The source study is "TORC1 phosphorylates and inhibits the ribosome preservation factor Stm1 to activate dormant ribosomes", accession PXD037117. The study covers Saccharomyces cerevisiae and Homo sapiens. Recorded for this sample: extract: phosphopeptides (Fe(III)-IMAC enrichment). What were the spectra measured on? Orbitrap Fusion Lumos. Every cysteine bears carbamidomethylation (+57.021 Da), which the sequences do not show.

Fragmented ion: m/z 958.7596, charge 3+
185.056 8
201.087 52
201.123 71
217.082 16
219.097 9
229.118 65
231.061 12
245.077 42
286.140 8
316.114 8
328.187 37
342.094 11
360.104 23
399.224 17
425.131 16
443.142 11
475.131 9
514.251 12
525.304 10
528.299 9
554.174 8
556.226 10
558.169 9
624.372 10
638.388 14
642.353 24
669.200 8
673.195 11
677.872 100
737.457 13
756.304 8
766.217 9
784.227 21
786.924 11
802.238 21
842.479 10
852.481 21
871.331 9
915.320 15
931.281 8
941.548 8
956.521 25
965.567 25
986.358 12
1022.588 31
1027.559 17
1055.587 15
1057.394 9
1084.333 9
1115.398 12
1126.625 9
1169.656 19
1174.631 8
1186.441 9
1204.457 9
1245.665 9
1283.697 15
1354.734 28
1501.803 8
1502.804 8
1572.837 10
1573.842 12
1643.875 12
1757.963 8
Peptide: DIVADKPILGFNAFAALES(+79.97)EDEDDEA, probability 0.99
Modified residues: phosphorylation on S19; Calculated monoisotopic mass: 2873.2532 Da; Precursor error: +1.3 ppm; Explained intensity: 65%; Precursor neutral mass: 2873.257 Da
Explained peaks:
185.056 8 unassigned
201.087 52 y2-H2O
201.123 71 a2
217.082 16 ED-CO internal
219.097 9 y2
229.118 65 b2
231.061 12 DD internal
245.077 42 ED internal
286.140 8 VAD internal
316.114 8 y3-H2O
328.187 37 b3
342.094 11 DED-H2O internal
360.104 23 DED internal
399.224 17 b4
425.131 16 unassigned
443.142 11 unassigned
475.131 9 DEDD internal
514.251 12 b5
525.304 10 unassigned
528.299 9 unassigned
554.174 8 unassigned
556.226 10 unassigned
558.169 9 unassigned
624.372 10 unassigned
638.388 14 unassigned
642.353 24 PILGFN internal
669.200 8 unassigned
673.195 11 unassigned
677.872 100 b13²⁺
737.457 13 unassigned
756.304 8 unassigned
766.217 9 unassigned
784.227 21 unassigned
786.924 11 b15²⁺
802.238 21 unassigned
842.479 10 unassigned
852.481 21 b8
871.331 9 unassigned
915.320 15 unassigned
931.281 8 unassigned
941.548 8 unassigned
956.521 25 unassigned
965.567 25 b9
986.358 12 unassigned
1022.588 31 b10
1027.559 17 unassigned
1055.587 15 unassigned
1057.394 9 unassigned
1084.333 9 unassigned
1115.398 12 unassigned
1126.625 9 unassigned
1169.656 19 b11
1174.631 8 unassigned
1186.441 9 unassigned
1204.457 9 y11-H3PO4
1245.665 9 unassigned
1283.697 15 b12
1354.734 28 b13
1501.803 8 b14
1502.804 8 b14 iso1
1572.837 10 b15
1573.842 12 b15 iso1
1643.875 12 b16
1757.963 8 unassigned